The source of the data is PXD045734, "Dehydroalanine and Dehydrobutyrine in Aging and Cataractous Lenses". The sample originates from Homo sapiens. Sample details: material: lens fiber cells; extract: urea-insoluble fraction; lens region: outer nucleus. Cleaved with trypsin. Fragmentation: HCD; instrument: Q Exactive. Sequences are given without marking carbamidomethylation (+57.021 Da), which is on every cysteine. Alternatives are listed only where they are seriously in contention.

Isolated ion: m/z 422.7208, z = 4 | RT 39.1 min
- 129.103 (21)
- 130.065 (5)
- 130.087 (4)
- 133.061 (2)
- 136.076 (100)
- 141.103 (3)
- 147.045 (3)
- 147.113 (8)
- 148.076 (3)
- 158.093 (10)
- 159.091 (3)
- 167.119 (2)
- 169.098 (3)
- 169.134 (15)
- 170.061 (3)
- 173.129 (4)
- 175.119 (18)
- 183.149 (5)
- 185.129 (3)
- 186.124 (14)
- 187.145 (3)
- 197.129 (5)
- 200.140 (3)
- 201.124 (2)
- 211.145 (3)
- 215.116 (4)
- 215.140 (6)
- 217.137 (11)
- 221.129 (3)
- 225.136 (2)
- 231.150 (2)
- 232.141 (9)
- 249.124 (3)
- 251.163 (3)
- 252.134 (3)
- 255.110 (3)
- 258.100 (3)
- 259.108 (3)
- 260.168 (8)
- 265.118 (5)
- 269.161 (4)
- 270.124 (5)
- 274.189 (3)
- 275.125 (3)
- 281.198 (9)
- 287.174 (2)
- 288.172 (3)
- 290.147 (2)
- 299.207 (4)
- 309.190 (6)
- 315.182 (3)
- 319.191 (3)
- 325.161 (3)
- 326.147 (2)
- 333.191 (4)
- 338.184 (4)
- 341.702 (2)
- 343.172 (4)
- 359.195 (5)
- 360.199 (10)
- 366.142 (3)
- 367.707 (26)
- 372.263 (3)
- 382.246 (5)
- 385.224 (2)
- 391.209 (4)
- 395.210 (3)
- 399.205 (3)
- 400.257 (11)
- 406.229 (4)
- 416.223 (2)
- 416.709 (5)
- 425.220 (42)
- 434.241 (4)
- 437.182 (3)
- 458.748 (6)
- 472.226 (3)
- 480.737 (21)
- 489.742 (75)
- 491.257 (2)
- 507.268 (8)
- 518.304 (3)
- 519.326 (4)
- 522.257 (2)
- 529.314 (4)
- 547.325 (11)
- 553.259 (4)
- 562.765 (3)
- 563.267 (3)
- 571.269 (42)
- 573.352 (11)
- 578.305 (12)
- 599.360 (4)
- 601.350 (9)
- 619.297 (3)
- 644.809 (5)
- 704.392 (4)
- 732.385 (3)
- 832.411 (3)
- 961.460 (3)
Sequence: GKITFYEDRAFQGR
Confidence in the match: 0.99
Theoretical neutral mass: 1686.8478 Da
Precursor mass error: +3.7 ppm
Cleavages seen: 12 of 13
Order not shown by the fragments: G1-K2
Peak annotations: immonium Y (136.08), y8^2+ (489.74), y9^2+ (571.27), y7^2+ (425.22), y6^2+ (367.71), y8-H2O^2+ (480.74), y1 (175.12), b2 (186.12), y5 (578.31), b4 (400.26), b5 (547.33), y3 (360.20), y1-NH3 (158.09), y2 (232.14), b3-H2O (281.20), y4 (507.27), internal-IT (215.14), internal-IT-H2O (197.13), y6-NH3^2+ (359.20), b4-H2O (382.25), y7-NH3^2+ (416.71), y10^2+ (644.81), b3 (299.21), b5-H2O (529.31), y3-NH3 (343.17), y2-NH3 (215.12), a5 (519.33), internal-TF-CO (221.13), b2-NH3 (169.10), b3-H2O^2+ (141.10), internal-TF (249.12), y7-NH3 (832.41), y9-NH3^2+ M+1 (563.27), a4 (372.26), internal-IT-CO (187.15), y9-NH3^2+ (562.77)